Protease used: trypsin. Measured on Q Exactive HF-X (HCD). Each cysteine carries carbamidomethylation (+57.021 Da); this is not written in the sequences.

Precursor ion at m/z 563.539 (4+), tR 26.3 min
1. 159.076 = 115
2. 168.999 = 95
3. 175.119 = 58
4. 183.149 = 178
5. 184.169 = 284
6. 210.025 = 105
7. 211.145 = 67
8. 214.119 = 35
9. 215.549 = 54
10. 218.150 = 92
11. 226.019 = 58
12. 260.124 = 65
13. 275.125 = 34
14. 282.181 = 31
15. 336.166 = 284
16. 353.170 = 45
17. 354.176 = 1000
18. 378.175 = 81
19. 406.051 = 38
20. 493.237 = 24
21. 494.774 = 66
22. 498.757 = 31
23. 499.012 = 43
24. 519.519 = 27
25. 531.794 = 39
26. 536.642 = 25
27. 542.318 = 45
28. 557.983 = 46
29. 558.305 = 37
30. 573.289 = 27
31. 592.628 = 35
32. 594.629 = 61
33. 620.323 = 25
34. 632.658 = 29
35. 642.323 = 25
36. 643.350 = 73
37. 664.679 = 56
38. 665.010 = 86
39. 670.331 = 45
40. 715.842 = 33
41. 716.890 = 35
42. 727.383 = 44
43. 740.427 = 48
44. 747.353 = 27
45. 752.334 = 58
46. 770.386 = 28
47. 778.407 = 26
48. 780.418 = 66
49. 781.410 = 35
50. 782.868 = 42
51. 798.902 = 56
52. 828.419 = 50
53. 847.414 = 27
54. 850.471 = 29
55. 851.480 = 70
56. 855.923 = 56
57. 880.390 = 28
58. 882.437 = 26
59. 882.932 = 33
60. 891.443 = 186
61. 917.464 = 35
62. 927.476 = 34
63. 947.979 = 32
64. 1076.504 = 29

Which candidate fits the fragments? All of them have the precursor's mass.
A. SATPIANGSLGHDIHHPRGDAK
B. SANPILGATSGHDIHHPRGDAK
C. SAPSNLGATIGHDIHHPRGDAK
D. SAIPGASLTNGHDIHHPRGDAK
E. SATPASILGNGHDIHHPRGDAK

A
Ion matches (b and y): 15 for A, 8 for B, 7 for C, 7 for D and 10 for E.

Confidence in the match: firm
Fragment annotation:
  218.15 y_2
  643.35 y_6
  780.42 y_7
  917.46 y_8
  573.29 y_10++
  670.33 y_12++
  770.39 y_14++
  798.90 y_15++
  855.92 y_16++
  891.44 y_17++
  594.63 y_17+++
  947.98 y_18++
  664.68 y_19+++
  498.76 y_19++++
  159.08 b_2
  260.12 b_3
  847.41 y_16-NH3++
  882.44 y_17-H2O++
  882.93 y_17-NH3++
  282.18 PIA internal
  499.01 y_19++++ M+1
  665.01 y_19+++ M+1